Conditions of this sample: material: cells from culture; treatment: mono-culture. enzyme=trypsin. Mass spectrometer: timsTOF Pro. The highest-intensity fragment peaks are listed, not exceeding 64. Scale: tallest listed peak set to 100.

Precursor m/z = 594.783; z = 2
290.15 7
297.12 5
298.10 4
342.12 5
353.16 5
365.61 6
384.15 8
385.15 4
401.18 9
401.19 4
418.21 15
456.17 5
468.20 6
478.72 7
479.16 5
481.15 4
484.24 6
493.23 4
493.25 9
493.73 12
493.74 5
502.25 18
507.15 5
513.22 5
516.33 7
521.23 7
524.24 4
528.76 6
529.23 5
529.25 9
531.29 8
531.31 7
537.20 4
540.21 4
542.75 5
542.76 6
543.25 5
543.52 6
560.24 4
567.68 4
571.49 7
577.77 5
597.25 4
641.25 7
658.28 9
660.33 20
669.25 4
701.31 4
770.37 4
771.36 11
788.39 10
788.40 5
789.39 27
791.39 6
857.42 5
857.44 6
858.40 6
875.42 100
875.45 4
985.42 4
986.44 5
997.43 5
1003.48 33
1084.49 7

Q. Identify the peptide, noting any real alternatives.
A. {"NAQSQEIQDR": "99%"}

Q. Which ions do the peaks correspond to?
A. {"y2": 290.15, "b3-NH3": 297.12, "b4-NH3": 384.15, "b4": 401.18, "y3": 418.21, "y8-H2O^2+": 493.23, "y8-NH3^2+": 493.73, "y8^2+": 502.25, "y9-H2O^2+": 528.76, "b5": 529.23, "y9-NH3^2+": 529.25, "y4": 531.29, "b6-NH3": 641.25, "b6": 658.28, "y5": 660.33, "y6-H2O": 770.37, "b7": 771.36, "y6": 788.39, "y7-H2O": 857.42, "y7-NH3": 858.40, "y7": 875.42, "y8-NH3": 986.44, "b9-NH3": 997.43, "y8": 1003.48}

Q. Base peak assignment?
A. m/z 875.42 is assigned as y7, that is, the last 7 residues (SQEIQDR), charge 1+.

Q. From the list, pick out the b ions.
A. b4, b5, b6 and b7.

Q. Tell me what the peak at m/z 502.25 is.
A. What appears at m/z 502.25 is y8^2+, namely the last 8 residues (QSQEIQDR), charge 2+.